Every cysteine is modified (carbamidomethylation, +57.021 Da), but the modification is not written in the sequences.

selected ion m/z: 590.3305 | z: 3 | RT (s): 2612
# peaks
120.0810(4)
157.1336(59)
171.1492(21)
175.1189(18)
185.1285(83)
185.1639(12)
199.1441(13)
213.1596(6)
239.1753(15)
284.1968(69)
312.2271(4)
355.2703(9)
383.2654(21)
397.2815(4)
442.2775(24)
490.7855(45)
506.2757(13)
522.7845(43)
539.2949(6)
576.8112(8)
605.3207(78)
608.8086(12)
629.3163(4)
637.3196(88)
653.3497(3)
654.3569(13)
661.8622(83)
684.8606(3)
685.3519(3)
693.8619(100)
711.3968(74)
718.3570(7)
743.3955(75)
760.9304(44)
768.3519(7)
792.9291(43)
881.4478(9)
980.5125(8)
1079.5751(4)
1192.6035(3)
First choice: ALVVIGGDGLRPDM[Oxidation]ALR
Estimated confidence: 99%
Modified residues: oxidation on M14; Elemental formula: C76H133N23O23S; Intensity explained: 94%; Observed mass: 1767.970 Da; Stretches of unproven order: A1-L2, G7-D8, G9-R11, P12-D13, M14-L16
Labelled peaks: y_1 (175.1189), y_4 (506.2757), y_6 (718.3570), y_9 2+ (522.7845), y_11 2+ (608.8086), y_12 2+ (637.3196), y_13 2+ (693.8619), y_14 2+ (743.3955), y_15 2+ (792.9291), b_2 (185.1285), b_3 (284.1968), b_4 (383.2654), y_4-CH4SO (442.2775), y_6-CH4SO (654.3569), y_9-CH4SO 2+ (490.7855), y_11-CH4SO 2+ (576.8112), y_12-CH4SO 2+ (605.3207), y_13-CH4SO 2+ (661.8622), y_13-H2O 2+ (684.8606), y_13-NH3 2+ (685.3519), y_14-CH4SO 2+ (711.3968), y_15-CH4SO 2+ (760.9304), a_2 (157.1336), a_4 (355.2703), internal VV-CO (171.1492), internal LV-CO (185.1639), internal VV (199.1441), internal LV (213.1596), internal LVV (312.2271)

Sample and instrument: The sample is from Homo sapiens. Peptides were produced with trypsin as the protease. The spectra were recorded with HCD fragmentation.